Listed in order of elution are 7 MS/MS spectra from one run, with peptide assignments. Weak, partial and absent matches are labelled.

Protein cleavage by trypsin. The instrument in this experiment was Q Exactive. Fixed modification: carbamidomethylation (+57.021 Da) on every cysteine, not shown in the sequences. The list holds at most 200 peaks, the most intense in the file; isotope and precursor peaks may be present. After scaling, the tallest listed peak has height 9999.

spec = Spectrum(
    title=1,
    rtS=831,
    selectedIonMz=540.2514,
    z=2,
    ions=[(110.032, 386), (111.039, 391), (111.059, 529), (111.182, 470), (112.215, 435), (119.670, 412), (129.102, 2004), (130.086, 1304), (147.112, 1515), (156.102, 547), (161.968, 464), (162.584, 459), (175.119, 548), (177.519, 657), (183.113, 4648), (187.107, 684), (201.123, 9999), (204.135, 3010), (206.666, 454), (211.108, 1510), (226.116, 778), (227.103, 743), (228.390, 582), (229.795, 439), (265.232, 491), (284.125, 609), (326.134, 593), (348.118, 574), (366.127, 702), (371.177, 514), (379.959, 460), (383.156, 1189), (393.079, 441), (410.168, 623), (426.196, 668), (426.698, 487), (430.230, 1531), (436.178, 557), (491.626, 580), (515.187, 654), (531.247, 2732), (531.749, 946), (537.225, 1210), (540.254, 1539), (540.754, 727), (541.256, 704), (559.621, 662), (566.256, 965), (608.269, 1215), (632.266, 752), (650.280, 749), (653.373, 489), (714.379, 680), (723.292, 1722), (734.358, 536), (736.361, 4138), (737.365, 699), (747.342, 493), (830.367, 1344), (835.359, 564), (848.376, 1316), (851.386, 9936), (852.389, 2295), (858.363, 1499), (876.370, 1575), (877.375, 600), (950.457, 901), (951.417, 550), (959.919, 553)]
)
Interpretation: EVDGLNPEGK and a sodium ion in place of a proton (+21.982 Da), position not fixed by the fragments
How sure: very likely
Observed mass: 1078.488 Da
Annotation: [(201.123, "a2+"), (851.386, "y8+"), (204.135, "y2+"), (531.247, "parent-H2O++"), (852.389, "y8+ iso1"), (129.102, "y1-H2O+"), (876.370, "b8+"), (540.254, "parent++"), (430.230, "y4+"), (147.112, "y1+"), (211.108, "b2-H2O+"), (858.363, "b8-H2O+"), (848.376, "a8+"), (130.086, "y1-NH3+"), (531.749, "parent-H2O++ iso1"), (950.457, "y9+"), (632.266, "b6-H2O+"), (650.280, "b6+"), (227.103, "int. PE"), (540.754, "parent++ iso1"), (541.256, "parent++ iso2"), (366.127, "b3+"), (187.107, "y2-NH3+"), (714.379, "y7+"), (426.196, "y8++"), (284.125, "int. PEG"), (877.375, "b8+ iso1"), (348.118, "b3-H2O+"), (426.698, "y8++ iso1")]

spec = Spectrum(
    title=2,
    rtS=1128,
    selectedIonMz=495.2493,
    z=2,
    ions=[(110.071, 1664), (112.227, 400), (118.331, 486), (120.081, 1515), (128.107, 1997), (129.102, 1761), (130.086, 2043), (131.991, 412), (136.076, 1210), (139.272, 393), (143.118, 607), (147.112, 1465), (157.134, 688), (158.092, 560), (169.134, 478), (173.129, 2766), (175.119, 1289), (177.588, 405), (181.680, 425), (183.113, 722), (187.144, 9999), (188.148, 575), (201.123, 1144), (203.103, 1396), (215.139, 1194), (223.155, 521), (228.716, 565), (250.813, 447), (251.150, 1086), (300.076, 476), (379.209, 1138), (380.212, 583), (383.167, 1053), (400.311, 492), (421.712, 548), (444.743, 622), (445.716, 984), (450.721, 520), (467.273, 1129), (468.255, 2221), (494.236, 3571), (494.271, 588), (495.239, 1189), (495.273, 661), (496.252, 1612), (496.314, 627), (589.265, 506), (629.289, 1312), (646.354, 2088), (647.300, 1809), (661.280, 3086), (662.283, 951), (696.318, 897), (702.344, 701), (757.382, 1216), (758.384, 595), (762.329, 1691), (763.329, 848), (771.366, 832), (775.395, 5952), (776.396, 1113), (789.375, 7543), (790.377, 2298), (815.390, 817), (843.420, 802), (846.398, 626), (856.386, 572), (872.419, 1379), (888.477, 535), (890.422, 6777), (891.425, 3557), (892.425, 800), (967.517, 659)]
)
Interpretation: VTSLSEGFK with a sodium ion in place of a proton (+21.982 Da) (unlocalised)
How sure: very likely
Observed mass: 988.484 Da
Annotation: [(789.375, "y7+"), (890.422, "y8+"), (891.425, "y8+ iso1"), (173.129, "a2+"), (790.377, "y7+ iso1"), (130.086, "y1-NH3+"), (129.102, "y1-H2O+"), (120.081, "immonium F"), (147.112, "y1+"), (872.419, "y8-H2O+"), (201.123, "b2+"), (445.716, "y8++"), (696.318, "b7+"), (771.366, "y7-H2O+"), (892.425, "y8+ iso2"), (183.113, "b2-H2O+"), (702.344, "y6+"), (589.265, "y5+")]

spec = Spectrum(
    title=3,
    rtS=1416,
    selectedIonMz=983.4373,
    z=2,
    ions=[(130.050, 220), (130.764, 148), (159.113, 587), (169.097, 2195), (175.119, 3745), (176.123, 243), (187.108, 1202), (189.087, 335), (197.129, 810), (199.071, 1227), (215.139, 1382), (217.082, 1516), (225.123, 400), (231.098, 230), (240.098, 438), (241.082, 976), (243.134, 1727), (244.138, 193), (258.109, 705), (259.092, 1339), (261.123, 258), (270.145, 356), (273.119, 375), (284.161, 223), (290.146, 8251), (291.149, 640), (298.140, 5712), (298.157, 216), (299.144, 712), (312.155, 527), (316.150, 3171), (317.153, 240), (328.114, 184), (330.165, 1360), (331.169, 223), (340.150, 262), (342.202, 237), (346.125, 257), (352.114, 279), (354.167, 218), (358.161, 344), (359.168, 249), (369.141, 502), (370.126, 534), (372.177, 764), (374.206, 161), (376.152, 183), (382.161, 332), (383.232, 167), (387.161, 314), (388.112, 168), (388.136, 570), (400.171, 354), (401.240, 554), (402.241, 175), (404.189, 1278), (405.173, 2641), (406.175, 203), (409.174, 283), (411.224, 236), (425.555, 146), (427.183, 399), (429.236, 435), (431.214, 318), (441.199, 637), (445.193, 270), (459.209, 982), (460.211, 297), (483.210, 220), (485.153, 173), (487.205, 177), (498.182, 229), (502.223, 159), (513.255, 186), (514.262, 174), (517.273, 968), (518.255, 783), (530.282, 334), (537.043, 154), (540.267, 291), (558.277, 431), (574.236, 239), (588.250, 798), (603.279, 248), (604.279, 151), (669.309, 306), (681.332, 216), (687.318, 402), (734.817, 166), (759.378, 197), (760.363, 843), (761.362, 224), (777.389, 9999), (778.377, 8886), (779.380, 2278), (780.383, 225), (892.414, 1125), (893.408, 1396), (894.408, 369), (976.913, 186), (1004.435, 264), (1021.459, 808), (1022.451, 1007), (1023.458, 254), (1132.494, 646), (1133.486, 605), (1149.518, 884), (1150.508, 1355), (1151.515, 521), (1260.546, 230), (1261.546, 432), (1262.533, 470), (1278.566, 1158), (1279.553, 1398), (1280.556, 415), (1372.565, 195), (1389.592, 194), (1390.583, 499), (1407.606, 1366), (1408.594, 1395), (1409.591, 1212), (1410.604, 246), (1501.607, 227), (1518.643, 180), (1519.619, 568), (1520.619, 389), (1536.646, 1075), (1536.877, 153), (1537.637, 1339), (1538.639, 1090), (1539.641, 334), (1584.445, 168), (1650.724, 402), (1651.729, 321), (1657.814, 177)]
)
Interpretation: VSEIEEEQEDPYLN[Deamidated]DR
How sure: likely
Other contenders: VSEIEEEQEDPYLNDR as its M+1 isotope (long shot)
Observed mass: 1964.860 Da
Annotation, assuming the first: [(778.377, "y6+"), (290.146, "y2+"), (298.140, "b3-H2O+"), (175.119, "y1+"), (316.150, "b3+"), (405.173, "y3+"), (779.380, "y6+ iso1"), (169.097, "b2-H2O+"), (243.134, "int. EI"), (217.082, "int. SE"), (1279.553, "y10+"), (893.408, "y7+"), (1408.594, "y11+"), (215.139, "int. EI-CO"), (330.165, "int. SEI"), (1150.508, "y9+"), (259.092, "int. EE"), (1537.637, "y12+"), (199.071, "int. SE-H2O"), (1409.591, "y11+ iso1"), (187.108, "b2+"), (1538.639, "y12+ iso1"), (1022.451, "y8+"), (459.209, "int. SEIE"), (241.082, "int. EE-H2O"), (760.363, "y6-H2O+"), (518.255, "y4+"), (372.177, "int. EIE"), (299.144, "b3-H2O+ iso1"), (258.109, "int. EQ"), (1132.494, "y9-H2O+"), (291.149, "y2+ iso1"), (159.113, "a2+"), (388.136, "int. EEE"), (1519.619, "y12-H2O+"), (401.240, "a4+"), (370.126, "int. EEE-H2O"), (312.155, "int. SEI-H2O"), (1151.515, "y9+ iso1"), (1390.583, "y11-H2O+"), (1262.533, "y10-NH3+"), (240.098, "int. EQ-H2O"), (429.236, "b4+"), (1261.546, "y10-H2O+"), (558.277, "b5+"), (1280.556, "y10+ iso1"), (687.318, "b6+"), (1650.724, "y13+"), (225.123, "int. EI-H2O"), (1520.619, "y12-H2O+ iso1"), (273.119, "y2-NH3+"), (894.408, "y7+ iso1"), (189.087, "int. SE-CO"), (530.282, "a5+"), (1539.641, "y12+ iso2"), (1651.729, "y13+ iso1"), (387.161, "y3-H2O+"), (669.309, "b6-H2O+"), (460.211, "int. SEIE iso1"), (540.267, "b5-H2O+"), (1004.435, "y8-H2O+"), (261.123, "int. PY"), (1023.458, "y8+ iso1"), (1410.604, "y11+ iso2"), (176.123, "y1+ iso1"), (317.153, "b3+ iso1"), (411.224, "b4-H2O+"), (231.098, "int. EE-CO"), (780.383, "y6+ iso2"), (761.362, "y6-H2O+ iso1"), (331.169, "int. SEI iso1"), (354.167, "int. EIE-H2O"), (681.332, "y5+"), (406.175, "y3+ iso1"), (244.138, "int. EI iso1"), (376.152, "int. DPY"), (402.241, "a4+ iso1"), (374.206, "int. PYL")]

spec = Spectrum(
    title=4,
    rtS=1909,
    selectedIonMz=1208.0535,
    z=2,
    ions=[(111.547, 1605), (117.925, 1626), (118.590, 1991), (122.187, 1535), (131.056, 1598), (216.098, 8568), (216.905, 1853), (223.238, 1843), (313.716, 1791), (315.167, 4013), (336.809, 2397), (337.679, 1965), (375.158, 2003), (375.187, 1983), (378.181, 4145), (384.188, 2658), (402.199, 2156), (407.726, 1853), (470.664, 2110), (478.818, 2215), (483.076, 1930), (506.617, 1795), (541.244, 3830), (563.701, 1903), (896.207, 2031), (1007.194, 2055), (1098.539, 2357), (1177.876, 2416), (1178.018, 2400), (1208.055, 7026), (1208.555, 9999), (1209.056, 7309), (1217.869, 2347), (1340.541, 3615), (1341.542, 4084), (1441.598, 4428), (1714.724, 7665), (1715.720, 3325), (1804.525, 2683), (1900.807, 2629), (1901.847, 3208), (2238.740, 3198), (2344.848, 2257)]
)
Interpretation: SQVSLSVSSVTPEDTATYYCAK and a sodium ion in place of a proton (+21.982 Da), position not fixed by the fragments
How sure: toss-up
Observed mass: 2414.092 Da
Annotation: [(1208.555, "parent++ iso1"), (216.098, "b2+"), (1714.724, "y15+"), (1209.056, "parent++ iso2"), (1208.055, "parent++"), (1441.598, "y12+"), (378.181, "y3+"), (1341.542, "y11+ iso1"), (315.167, "b3+"), (541.244, "y4+"), (1340.541, "y11+"), (1715.720, "y15+ iso1"), (384.188, "b4-H2O+"), (402.199, "b4+"), (375.187, "int. SSVT")]

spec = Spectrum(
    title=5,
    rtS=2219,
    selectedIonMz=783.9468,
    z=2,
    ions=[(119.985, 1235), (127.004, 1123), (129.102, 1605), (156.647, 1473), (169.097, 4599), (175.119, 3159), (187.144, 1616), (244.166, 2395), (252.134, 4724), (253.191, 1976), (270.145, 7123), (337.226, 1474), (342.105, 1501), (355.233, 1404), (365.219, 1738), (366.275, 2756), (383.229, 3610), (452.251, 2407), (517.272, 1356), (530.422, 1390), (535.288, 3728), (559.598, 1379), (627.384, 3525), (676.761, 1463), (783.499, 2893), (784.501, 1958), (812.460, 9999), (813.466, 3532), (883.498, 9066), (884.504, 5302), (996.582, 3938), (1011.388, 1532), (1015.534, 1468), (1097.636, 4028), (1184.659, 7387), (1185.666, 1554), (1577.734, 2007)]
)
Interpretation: [Delta:H(2)C(2)]-AATLSTLAGQPLLER
How sure: very likely
Calculated mass: 1565.8777 Da
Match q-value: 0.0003
Observed mass: 1565.879 Da
Annotation: [(883.498, "y8+"), (1184.659, "y11+"), (270.145, "b3+"), (884.504, "y8+ iso1"), (252.134, "b3-H2O+"), (169.097, "b2+"), (1097.636, "y10+"), (996.582, "y9+"), (383.229, "b4+"), (627.384, "y5+"), (175.119, "y1+"), (452.251, "b5-H2O+"), (365.219, "b4-H2O+"), (1185.666, "y11+ iso1"), (355.233, "a4+")]

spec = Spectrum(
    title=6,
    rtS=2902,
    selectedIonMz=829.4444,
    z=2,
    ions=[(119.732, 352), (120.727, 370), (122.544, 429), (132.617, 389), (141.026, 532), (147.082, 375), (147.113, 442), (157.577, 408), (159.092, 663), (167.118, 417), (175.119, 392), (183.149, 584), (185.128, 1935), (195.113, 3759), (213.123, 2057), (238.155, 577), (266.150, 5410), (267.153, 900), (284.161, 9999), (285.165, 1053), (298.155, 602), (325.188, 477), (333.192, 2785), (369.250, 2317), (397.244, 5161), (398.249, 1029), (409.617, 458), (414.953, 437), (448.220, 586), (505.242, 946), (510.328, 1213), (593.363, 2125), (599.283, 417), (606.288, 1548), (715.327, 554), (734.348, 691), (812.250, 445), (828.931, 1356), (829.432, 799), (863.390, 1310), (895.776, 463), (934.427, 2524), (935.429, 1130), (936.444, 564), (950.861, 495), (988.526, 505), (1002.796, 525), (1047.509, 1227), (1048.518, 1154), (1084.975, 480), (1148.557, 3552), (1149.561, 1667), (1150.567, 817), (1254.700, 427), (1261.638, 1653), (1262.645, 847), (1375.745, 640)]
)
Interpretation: [Delta:H(2)C(2)]-VSALLTLAEQTGDWK
How sure: very likely
Calculated mass: 1656.8723 Da
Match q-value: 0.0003
Observed mass: 1656.874 Da
Annotation: [(284.161, "b3+"), (266.150, "b3-H2O+"), (397.244, "b4+"), (195.113, "b2-H2O+"), (1148.557, "y10+"), (333.192, "y2+"), (934.427, "y8+"), (369.250, "a4+"), (593.363, "b6-H2O+"), (213.123, "b2+"), (185.128, "a2+"), (1149.561, "y10+ iso1"), (1261.638, "y11+"), (606.288, "y5+"), (863.390, "y7+"), (1047.509, "y9+"), (510.328, "b5+"), (1048.518, "y9+ iso1"), (935.429, "y8+ iso1"), (285.165, "b3+ iso1"), (398.249, "b4+ iso1"), (505.242, "y4+"), (267.153, "b3-H2O+ iso1"), (1262.645, "y11+ iso1"), (1150.567, "y10+ iso2"), (734.348, "y6+"), (159.092, "immonium W"), (448.220, "y3+"), (147.113, "y1+")]

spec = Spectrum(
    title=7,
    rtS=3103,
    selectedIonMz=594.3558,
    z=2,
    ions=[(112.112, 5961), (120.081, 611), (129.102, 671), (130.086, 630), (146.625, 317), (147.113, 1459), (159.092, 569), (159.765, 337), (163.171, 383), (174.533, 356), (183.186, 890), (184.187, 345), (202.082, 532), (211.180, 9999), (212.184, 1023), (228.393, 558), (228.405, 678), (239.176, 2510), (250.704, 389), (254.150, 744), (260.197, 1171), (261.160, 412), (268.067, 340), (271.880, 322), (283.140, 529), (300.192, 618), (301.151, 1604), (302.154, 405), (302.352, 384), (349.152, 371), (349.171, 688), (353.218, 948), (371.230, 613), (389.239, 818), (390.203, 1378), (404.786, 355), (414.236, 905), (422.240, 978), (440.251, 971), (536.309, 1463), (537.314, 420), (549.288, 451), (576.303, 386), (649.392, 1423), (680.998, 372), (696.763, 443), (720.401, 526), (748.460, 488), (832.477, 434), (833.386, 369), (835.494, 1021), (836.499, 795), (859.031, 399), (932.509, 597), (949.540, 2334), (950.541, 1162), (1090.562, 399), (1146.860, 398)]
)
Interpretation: [Delta:H(2)C(2)]-VLNSVLFELK
How sure: very likely
Calculated mass: 1186.6962 Da
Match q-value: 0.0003
Observed mass: 1186.697 Da
Annotation: [(211.180, "a2+"), (239.176, "b2+"), (949.540, "y8+"), (301.151, "int. NSV"), (536.309, "y4+"), (147.113, "y1+"), (649.392, "y5+"), (390.203, "int. LFE"), (260.197, "y2+"), (950.541, "y8+ iso1"), (212.184, "a2+ iso1"), (835.494, "y7+"), (422.240, "b4-H2O+"), (440.251, "b4+"), (353.218, "b3+"), (414.236, "int. LNSV"), (389.239, "y3+"), (836.499, "y7+ iso1"), (129.102, "y1-H2O+"), (130.086, "y1-NH3+"), (300.192, "int. SVL"), (371.230, "y3-H2O+"), (120.081, "immonium F"), (932.509, "y8-NH3+"), (202.082, "int. NS"), (283.140, "int. NSV-H2O"), (748.460, "y6+"), (537.314, "y4+ iso1"), (261.160, "int. LF"), (302.154, "int. NSV iso1")]